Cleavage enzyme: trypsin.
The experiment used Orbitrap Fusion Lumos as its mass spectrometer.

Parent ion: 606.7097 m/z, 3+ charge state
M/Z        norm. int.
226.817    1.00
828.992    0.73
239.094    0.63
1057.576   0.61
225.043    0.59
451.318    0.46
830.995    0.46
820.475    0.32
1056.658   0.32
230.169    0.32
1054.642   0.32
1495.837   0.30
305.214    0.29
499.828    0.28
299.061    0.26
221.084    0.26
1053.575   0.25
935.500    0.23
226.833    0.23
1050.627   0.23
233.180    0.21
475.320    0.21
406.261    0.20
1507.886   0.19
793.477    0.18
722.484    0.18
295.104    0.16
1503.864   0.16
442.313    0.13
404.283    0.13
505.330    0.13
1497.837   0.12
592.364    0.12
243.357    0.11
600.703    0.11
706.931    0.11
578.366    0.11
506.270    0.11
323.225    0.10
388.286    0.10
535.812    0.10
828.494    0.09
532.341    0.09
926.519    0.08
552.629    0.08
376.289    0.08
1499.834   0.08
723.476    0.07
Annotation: 451.318 = y1 +K[+304.2071], 442.313 = y2^2 +K[+304.2071], 499.828 = y3^2 +D, 706.931 = y7^2, 406.261 = b1 +[+304.2071]-T, 505.330 = b2 +V, 592.364 = b3 +S, 820.475 = b5 +LN[+0.9840], 935.500 = b6 +D, 600.703 = prec-18^3, 305.214 = whole tag
Sequences that fit:
1. [+304.2071]-TVSLN[+0.9840]DK[+304.2071]K[+304.2071] - 0.98
Mods: a TMTpro tag on the N-terminus, deamidation on N5, a TMTpro tag on K7 and a TMTpro tag on K8
Matched intensity: 21%
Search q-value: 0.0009
Taxon: Bdellovibrio bacteriovorus
Precursor neutral mass: 1817.107 Da
Residues the ladder does not order: L4-N5